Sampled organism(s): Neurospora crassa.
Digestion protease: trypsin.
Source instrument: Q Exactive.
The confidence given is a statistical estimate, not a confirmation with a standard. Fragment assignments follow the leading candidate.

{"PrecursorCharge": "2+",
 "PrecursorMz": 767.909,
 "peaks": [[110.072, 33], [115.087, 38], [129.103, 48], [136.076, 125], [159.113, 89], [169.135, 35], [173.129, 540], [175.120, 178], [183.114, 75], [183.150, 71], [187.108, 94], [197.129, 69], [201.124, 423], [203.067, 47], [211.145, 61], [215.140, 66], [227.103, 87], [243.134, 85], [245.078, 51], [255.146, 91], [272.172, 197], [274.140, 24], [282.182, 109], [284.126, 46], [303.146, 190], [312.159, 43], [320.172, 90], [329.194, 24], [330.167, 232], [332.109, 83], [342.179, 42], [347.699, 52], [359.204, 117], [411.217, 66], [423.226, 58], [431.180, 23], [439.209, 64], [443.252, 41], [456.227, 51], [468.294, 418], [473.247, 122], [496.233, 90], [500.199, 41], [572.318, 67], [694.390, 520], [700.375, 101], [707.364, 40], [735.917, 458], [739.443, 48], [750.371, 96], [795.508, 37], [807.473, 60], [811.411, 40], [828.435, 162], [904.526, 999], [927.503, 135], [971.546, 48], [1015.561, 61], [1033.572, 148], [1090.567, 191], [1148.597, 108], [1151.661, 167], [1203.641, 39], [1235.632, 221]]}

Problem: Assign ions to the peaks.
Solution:
159.113	int SV-CO
169.135	int PV-CO
173.129	a2
175.120	y1
183.114	b2-H2O
183.150	int PL-CO
187.108	int SV
197.129	int PV
201.124	b2
203.067	int SD
211.145	int PL
227.103	int EP
245.078	int DE
255.146	y2-NH3
272.172	y2
274.140	int SVS
282.182	b3-H2O
332.109	int SDE
423.226	int PEPV
431.180	int VSDE
468.294	y4
694.390	y6
807.473	y7
904.526	y8
1015.561	y9-H2O
1033.572	y9
1148.597	y10
1235.632	y11

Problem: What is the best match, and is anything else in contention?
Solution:
1. LSVSDEPLPEPVPR: 99%